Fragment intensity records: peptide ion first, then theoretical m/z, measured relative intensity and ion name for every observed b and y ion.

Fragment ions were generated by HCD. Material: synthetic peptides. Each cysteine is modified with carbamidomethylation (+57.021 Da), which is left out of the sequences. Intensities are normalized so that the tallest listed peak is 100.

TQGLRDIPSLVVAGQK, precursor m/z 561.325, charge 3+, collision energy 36
147.113   37 <y1>;
202.119   2 <y4^2>;
230.114   38 <b2>;
251.653   2 <y5^2>;
275.171   9 <y2>;
287.135   4 <b3>;
332.193   56 <y3>;
336.177   15 <b6^2>;
392.719   4 <b7^2>;
403.230   93 <y4>;
449.771   10 <y9^2>;
484.762   9 <b9^2>;
502.298   100 <y5>;
541.304   6 <b10^2>;
556.320   8 <b5>;
601.367   76 <y6>;
641.878   2 <y12^2>;
671.347   98 <b6>;
698.420   4 <y13^2>;
714.451   27 <y7>;
726.930   40 <y14^2>;
784.431   64 <b7>;
801.483   41 <y8>;
898.536   36 <y9>;
968.516   42 <b9>;
1081.600   31 <b10>;
1180.668   6 <b11>

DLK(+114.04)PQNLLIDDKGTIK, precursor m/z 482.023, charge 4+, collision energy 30
147.113   26 <y1>;
182.792   1 <y5^3>;
229.118   36 <b2>;
236.132   12 <b3^2>;
260.197   6 <y2>;
273.684   6 <y5^2>;
331.198   34 <y6^2>;
348.687   4 <b5^2>;
361.245   4 <y3>;
388.711   20 <y7^2>;
405.709   6 <b6^2>;
418.266   20 <y4>;
445.253   63 <y8^2>;
462.251   4 <b7^2>;
471.256   100 <b3>;
485.612   65 <y13^3>;
501.795   79 <y9^2>;
546.361   20 <y5>;
558.337   19 <y10^2>;
566.325   39 <y14^3>;
568.309   3 <b4>;
615.359   25 <y11^2>;
661.388   22 <y6>;
679.388   10 <y12^2>;
696.367   15 <b5>;
727.914   21 <y13^2>;
776.415   99 <y7>;
810.410   15 <b6>;
889.499   63 <y8>;
923.495   3 <b7>;
1002.583   24 <y9>

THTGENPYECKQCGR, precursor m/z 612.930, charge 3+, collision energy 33
175.119   3 <y1>;
232.140   6 <y2>;
239.114   100 <b2>;
320.638   3 <b6^2>;
324.666   4 <y5^2>;
340.162   11 <b3>;
369.164   5 <b7^2>;
392.171   17 <y3>;
397.183   1 <b4>;
404.681   19 <y6^2>;
469.203   4 <y7^2>;
520.230   36 <y4>;
526.226   5 <b5>;
550.734   5 <y8^2>;
599.261   58 <y9^2>;
640.269   49 <b6>;
648.325   20 <y5>;
656.282   23 <y10^2>;
720.803   5 <y11^2>;
737.321   2 <b7>;
749.314   29 <y12^2>;
799.838   72 <y13^2>;
808.355   45 <y6>;
868.367   1 <y14^2>;
900.385   3 <b8>;
937.398   43 <y7>;
1029.427   4 <b9>;
1100.461   12 <y8>;
1189.458   2 <b10>;
1197.514   23 <y9>;
1311.557   2 <y10>

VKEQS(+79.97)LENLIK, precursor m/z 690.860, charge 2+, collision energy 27
147.113   50 <y1>;
228.171   58 <b2>;
260.197   36 <y2>;
357.213   28 <b3>;
373.281   10 <y3>;
485.272   11 <b4>;
487.324   26 <y4>;
504.724   5 <b8^2>;
561.266   10 <b9^2>;
577.279   4 <y9^2>;
616.366   22 <y5>;
641.326   100 <y10^2>;
729.451   17 <y6>;
765.354   6 <b6>;
894.397   10 <b7>;
896.449   21 <y7>;
1008.440   18 <b8>;
1024.507   11 <y8>;
1121.524   33 <b9>;
1153.550   29 <y9>;
1234.608   28 <b10>

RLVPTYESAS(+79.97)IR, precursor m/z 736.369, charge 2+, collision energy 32
175.119   85 <y1>;
270.192   6 <b2>;
288.203   100 <y2>;
369.261   51 <b3>;
455.201   5 <y3>;
730.425   19 <b6>;
859.467   66 <b7>;
946.499   22 <b8>;
1017.536   15 <b9>;
1103.477   7 <y9>

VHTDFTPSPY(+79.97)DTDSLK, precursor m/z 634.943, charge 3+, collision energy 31
147.113   16 <y1>;
237.135   18 <b2>;
260.197   5 <y2>;
338.182   4 <b3>;
347.229   7 <y3>;
453.209   6 <b4>;
509.710   100 <y8^2>;
553.226   5 <y9^2>;
563.304   7 <y5>;
600.278   11 <b5>;
601.753   15 <y10^2>;
678.330   5 <y6>;
701.325   24 <b6>;
885.410   5 <b8>;
921.360   7 <y7>;
1018.413   38 <y8>;
1105.445   8 <y9>;
1202.498   2 <y10>

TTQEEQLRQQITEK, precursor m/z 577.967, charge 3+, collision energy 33
147.113   22 <y1>;
203.103   32 <b2>;
276.155   14 <y2>;
377.203   28 <y3>;
451.756   9 <y7^2>;
490.287   9 <y4>;
508.298   10 <y8^2>;
572.328   15 <y9^2>;
618.346   4 <y5>;
636.849   37 <y10^2>;
701.370   80 <y11^2>;
746.404   4 <y6>;
765.400   100 <y12^2>;
815.923   21 <y13^2>;
902.505   5 <y7>;
1015.589   3 <y8>;
1143.648   2 <y9>;
1272.691   3 <y10>

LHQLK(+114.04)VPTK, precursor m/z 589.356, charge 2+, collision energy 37
147.113   28 <y1>;
248.160   17 <y2>;
251.150   100 <b2>;
345.213   80 <y3>;
379.209   35 <b3>;
444.282   18 <y4>;
492.293   10 <b4>;
532.814   23 <y8^2>;
686.420   11 <y5>;
734.431   9 <b5>;
799.504   21 <y6>;
833.499   7 <b6>;
927.562   25 <y7>

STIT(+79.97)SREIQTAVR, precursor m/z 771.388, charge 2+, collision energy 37
175.119   77 <y1>;
189.087   17 <b2>;
274.187   6 <y2>;
345.224   5 <y3>;
446.272   10 <y4>;
486.783   11 <y8^2>;
530.299   100 <y9^2>;
574.331   19 <y5>;
687.415   24 <y6>;
816.457   40 <y7>

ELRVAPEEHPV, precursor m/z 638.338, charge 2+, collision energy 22
215.139   91 <y2>;
352.198   8 <y3>;
399.235   1 <b3>;
481.241   17 <y4>;
517.275   13 <y9^2>;
531.272   100 <b9^2>;
569.341   7 <b5>;
573.817   41 <y10^2>;
579.799   11 <b10^2>;
707.336   5 <y6>;
795.436   16 <b7>;
924.479   18 <b8>;
1033.542   2 <y9>;
1061.537   61 <b9>

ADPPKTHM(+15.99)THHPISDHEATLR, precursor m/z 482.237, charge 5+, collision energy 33
175.119   29 <y1>;
187.071   45 <b2>;
284.124   5 <b3>;
288.203   10 <y2>;
363.698   33 <y6^2>;
374.193   6 <b7^2>;
380.200   25 <y10^3>;
389.251   28 <y3>;
421.212   4 <y7^2>;
425.886   13 <y11^3>;
456.216   2 <b12^3>;
460.288   83 <y4>;
464.728   42 <y8^2>;
471.573   8 <y12^3>;
521.270   17 <y9^2>;
569.796   100 <y10^2>;
589.330   69 <y5>;
599.953   7 <y15^3>;
633.636   14 <y16^3>;
638.326   16 <y11^2>;
676.334   4 <y17^3>;
708.685   17 <y18^3>;
726.389   23 <y6>;
757.379   6 <y13^2>;
841.416   7 <y7>;
928.448   39 <y8>;
1041.532   7 <y9>;
1138.585   22 <y10>

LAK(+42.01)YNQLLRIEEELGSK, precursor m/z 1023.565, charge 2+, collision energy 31
147.113   25 <y1>;
185.128   5 <b2>;
234.145   51 <y2>;
291.166   100 <y3>;
355.234   92 <b3>;
404.250   68 <y4>;
533.293   28 <y5>;
571.838   6 <b9^2>;
628.380   6 <b10^2>;
662.336   30 <y6>;
692.901   7 <b11^2>;
757.422   12 <b12^2>;
764.920   10 <y13^2>;
791.378   8 <y7>;
821.944   22 <b13^2>;
846.452   10 <y14^2>;
904.462   8 <y8>;
931.505   58 <y15^2>;
967.023   39 <y16^2>;
1060.563   25 <y9>;
1142.668   36 <b9>;
1173.647   26 <y10>;
1255.752   11 <b10>;
1286.731   21 <y11>;
1384.795   30 <b11>;
1513.837   23 <b12>;
1528.833   35 <y13>;
1642.880   49 <b13>;
1691.896   21 <y14>;
1755.964   24 <b14>;
1812.985   12 <b15>